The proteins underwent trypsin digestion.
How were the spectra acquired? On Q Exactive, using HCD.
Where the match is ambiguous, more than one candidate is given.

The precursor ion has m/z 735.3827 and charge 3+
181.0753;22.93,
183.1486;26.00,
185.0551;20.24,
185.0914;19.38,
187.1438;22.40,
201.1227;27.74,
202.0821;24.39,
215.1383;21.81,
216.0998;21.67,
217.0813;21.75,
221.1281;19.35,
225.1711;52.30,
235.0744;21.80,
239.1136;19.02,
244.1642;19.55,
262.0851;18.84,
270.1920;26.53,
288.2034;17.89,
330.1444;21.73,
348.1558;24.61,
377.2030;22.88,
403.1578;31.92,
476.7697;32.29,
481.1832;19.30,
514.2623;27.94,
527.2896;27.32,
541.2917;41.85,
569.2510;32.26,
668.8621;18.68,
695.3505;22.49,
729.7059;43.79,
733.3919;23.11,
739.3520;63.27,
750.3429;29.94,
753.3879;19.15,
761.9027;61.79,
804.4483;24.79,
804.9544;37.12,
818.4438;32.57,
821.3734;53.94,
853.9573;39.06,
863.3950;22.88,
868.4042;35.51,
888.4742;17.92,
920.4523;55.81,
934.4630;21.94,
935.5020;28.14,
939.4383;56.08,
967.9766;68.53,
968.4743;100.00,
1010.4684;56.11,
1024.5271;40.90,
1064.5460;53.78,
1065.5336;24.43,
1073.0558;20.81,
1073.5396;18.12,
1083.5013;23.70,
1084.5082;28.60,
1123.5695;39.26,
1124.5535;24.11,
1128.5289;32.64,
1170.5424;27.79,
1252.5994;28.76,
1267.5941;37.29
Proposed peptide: RLPLGGSRDEIAAEGIAC(+57.02)YR
Assignment confidence: confident
Formula: C93H154N30O30S
Mass error: +4.3 ppm
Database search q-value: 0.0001
Labelled peaks: y4 at 569.25, y6 at 739.35, y7 at 868.40, y8 at 939.44, y9 at 1010.47, y10 at 1123.57, y11 at 1252.60, y18++ at 967.98, y19++ at 1024.53, b2 at 270.19, b9++ at 476.77, b10++ at 541.29, b13++ at 668.86, b14++ at 733.39, b15++ at 761.90, b16++ at 818.44, b17++ at 853.96, y3-NH3 at 481.18, b9-NH3 at 935.50, b10-NH3 at 1064.55, b15-NH3++ at 753.39, prec-NH3+++ at 729.71, int(GGS) at 202.08, int(RDEI) at 514.26, y18++ isotope at 968.47